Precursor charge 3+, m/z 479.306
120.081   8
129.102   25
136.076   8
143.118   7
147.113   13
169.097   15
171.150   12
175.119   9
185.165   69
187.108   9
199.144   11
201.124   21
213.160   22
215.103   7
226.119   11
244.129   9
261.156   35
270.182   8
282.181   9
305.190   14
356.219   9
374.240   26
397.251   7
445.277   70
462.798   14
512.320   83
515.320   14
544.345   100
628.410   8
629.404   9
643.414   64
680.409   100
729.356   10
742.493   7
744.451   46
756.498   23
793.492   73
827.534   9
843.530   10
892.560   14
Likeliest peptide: KQVGVPALVVALNK
Assignment confidence: 0.99
Molecular formula: C66H118N18O17
Bonds covered: 9 of 13
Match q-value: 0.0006
Neutral mass: 1434.896 Da
Termini: one end was not made by the enzyme
Labelled peaks: 147.11: y1, 261.16: y2, 374.24: y3, 445.28: y4, 544.35: y5, 643.41: y6, 756.50: y7, 827.53: y8, 462.80: y9++, 512.32: b5, 305.19: b6++, 680.41: b7, 793.49: b8, 397.25: b8++, 892.56: b9, 129.10: y1-H2O, 244.13: y2-NH3, 120.08: b2-H2O++, 169.10: PA internal, 171.15: VV-CO internal, 185.17: LV-CO internal, 199.14: VV internal, 213.16: LV internal, 270.18: VVA internal, 282.18: PAL internal

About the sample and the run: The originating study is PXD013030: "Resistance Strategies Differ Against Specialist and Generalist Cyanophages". Recorded for this sample: organism: Synechococcus; treatment: cyanophage infection. Protease for the digest: trypsin. The spectra come from Q Exactive, and fragmentation was by HCD.